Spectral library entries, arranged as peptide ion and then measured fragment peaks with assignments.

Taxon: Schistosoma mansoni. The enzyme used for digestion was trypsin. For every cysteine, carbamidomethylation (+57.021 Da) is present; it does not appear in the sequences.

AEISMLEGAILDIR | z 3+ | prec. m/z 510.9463
110.071(6)
111.044(3)
120.081(9)
129.102(4)
130.086(1)
133.085(2)
136.075(5)
143.081(1)
147.112(2)
149.023(49)
155.070(4)
155.081(1)
157.133(1)
159.092(1)
167.034(1)
173.080(11)
173.092(2) [a2]
173.129(2)
175.118(8) [y1]
199.096(2)
199.180(2)
201.087(4) [b2]
201.124(2)
205.086(7)
217.107(100)
219.079(2)
223.096(2)
257.101(2)
259.123(2)
271.176(2) [y2-NH3]
279.159(3)
288.202(24) [y2]
301.139(3)
315.176(2)
383.191(1) [b4-H2O]
403.231(4) [y3]
447.346(1)
516.313(6) [y4]
629.394(3) [y5]
757.456(5) [y7]
Match confidence: very strong, 99%

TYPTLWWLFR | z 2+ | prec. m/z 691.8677
101.071(22)
102.055(9)
110.071(27)
120.081(61) [imm(F)]
129.102(25)
130.086(7)
136.075(56) [imm(Y)]
143.118(6)
147.112(12)
149.023(9)
155.081(6)
158.092(9) [y1-NH3]
171.112(28) [internal-PT-CO]
173.128(16)
175.119(37) [y1]
181.097(32) [internal-PT-H2O]
183.149(12)
185.092(5)
185.128(6)
187.144(8) [internal-TL-CO]
192.102(9)
197.128(7) [internal-TL-H2O]
199.108(22) [internal-PT]
199.180(6)
201.123(19)
211.144(6)
213.087(7)
215.138(9) [internal-TL]
229.117(8)
233.164(7) [internal-LF-CO]
237.123(100) [a2]
242.149(6)
243.132(7)
251.149(6)
259.122(10)
261.157(7) [internal-LF]
265.117(6) [b2]
284.124(6)
288.203(6)
294.180(19) [internal-PTL-H2O]
300.171(7) [internal-LW]
312.191(10) [internal-PTL]
317.174(21)
322.186(8) [y2]
373.168(5) [internal-WW]
385.185(11)
435.273(12) [y3]
486.249(6) [internal-LWW]
493.276(7)
543.348(7)
604.317(6) [y4-NH3]
606.368(6)
609.316(7)
617.357(7)
621.349(38) [y4]
660.326(8)
732.382(7)
807.429(64) [y5]
861.429(7)
920.512(52) [y6]
1021.561(42) [y7]
1023.555(6)
1031.533(7)
1118.608(83) [y8]
Match confidence: very strong, 99%

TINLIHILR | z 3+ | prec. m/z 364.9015
84.081(17)
86.097(100) [imm(L/I)]
88.039(4)
88.076(22)
89.060(20)
95.049(7)
101.071(10)
110.071(24) [imm(H)]
120.081(18)
121.065(34)
123.117(11)
129.102(14)
130.086(8)
136.075(8)
141.102(3)
142.122(5)
147.112(11)
149.023(25)
155.118(5)
157.133(8)
159.065(5)
159.092(3)
165.091(14)
167.082(13)
169.133(3)
170.060(4)
173.128(3)
175.119(23) [y1]
183.100(21)
183.149(2)
187.144(41) [a2]
197.128(2) [b2-H2O]
199.180(7)
200.139(24)
201.123(7)
202.107(11)
211.107(3)
211.144(2)
215.138(4) [b2]
223.155(7)
225.098(2)
228.134(10)
233.164(2)
233.982(2)
234.124(2)
235.007(5)
244.166(2)
251.149(10)
253.019(9)
271.175(3) [y2-NH3]
285.180(6)
285.227(7)
288.202(7) [y2]
294.180(2)
303.177(2)
309.081(2)
315.177(4)
367.258(4)
401.287(13) [y3]
521.320(2) [y4-NH3]
538.346(45) [y4]
545.303(3)
651.430(19) [y5]
661.412(2)
Match confidence: very strong, 99%

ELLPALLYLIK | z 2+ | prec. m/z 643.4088
101.071(7)
102.055(12) [a1]
104.053(7)
110.072(22)
115.086(3)
120.081(48)
129.102(36) [y1-H2O]
130.086(14) [y1-NH3]
136.076(35) [imm(Y)]
141.102(14)
143.118(4)
147.112(23) [y1]
149.023(4)
157.133(4)
158.092(7)
159.113(4)
169.097(26)
171.113(5)
173.092(3)
173.128(5)
175.119(26)
183.148(4)
185.165(8)
187.107(10)
187.144(4)
197.128(21)
201.122(10)
211.143(6)
215.139(100) [a2]
226.119(8)
227.175(10)
243.133(57) [b2]
249.160(12)
260.196(12) [y2]
277.154(16)
282.181(37) [internal-LPA]
284.123(9)
298.212(3) [internal-ALL]
317.176(9)
367.269(8)
369.250(5)
373.280(4) [y3]
390.238(19) [internal-LLY]
395.264(22) [internal-LLPA]
445.240(5)
449.238(14)
513.307(4)
530.330(14)
530.411(3)
536.344(7) [y4]
558.330(29) [internal-PALLY]
617.325(5)
641.304(9)
649.419(3) [y5]
671.409(28) [internal-PALLYL]
671.877(3)
754.389(4)
762.514(10) [y6]
833.546(17) [y7]
882.449(4)
930.591(28) [y8]
952.443(3)
1011.492(4)
1158.551(6)
Match confidence: very strong, 99%